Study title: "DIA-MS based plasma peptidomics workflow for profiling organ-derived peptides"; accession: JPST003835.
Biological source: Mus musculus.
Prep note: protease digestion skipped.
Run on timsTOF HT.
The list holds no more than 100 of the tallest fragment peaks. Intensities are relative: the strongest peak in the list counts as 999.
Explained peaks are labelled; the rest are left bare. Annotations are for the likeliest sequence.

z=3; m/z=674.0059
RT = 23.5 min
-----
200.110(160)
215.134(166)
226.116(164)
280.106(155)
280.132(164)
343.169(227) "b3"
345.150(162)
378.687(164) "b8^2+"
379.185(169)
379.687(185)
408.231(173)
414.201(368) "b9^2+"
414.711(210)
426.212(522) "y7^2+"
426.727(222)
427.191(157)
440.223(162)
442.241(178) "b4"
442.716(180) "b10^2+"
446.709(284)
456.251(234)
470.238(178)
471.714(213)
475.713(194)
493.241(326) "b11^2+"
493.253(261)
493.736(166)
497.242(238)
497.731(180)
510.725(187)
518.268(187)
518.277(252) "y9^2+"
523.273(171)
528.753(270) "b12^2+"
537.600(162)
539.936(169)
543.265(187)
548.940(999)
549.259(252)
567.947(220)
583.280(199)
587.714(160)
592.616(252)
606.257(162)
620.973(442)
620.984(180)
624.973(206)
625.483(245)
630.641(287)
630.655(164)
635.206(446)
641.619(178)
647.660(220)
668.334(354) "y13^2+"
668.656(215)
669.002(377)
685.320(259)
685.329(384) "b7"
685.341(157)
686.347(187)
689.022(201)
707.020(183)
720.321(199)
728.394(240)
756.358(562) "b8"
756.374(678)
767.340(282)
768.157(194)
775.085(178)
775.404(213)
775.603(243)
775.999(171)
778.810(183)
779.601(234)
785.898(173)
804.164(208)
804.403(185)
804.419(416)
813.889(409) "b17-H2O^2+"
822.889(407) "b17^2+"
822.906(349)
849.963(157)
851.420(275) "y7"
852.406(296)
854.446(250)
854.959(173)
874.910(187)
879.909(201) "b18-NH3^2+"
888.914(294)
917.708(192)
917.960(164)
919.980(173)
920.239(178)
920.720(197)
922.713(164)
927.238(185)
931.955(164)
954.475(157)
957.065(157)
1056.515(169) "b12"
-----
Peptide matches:
  RADVGGEAAGTAINHSHMLL	high
Modified residues: none | Elemental formula: C84H138N28O28S | Calculated mass: 2018.9956 Da | Precursor error: +0.1 ppm | Bonds covered: 10 of 19 | Protein match: BTB/POZ domain-containing protein 17 (Btbd17, Q9DB72) | Position in protein: 31-50 | Stretches of unproven order: R1-D3, G5-E7, N14-H17, M18-L20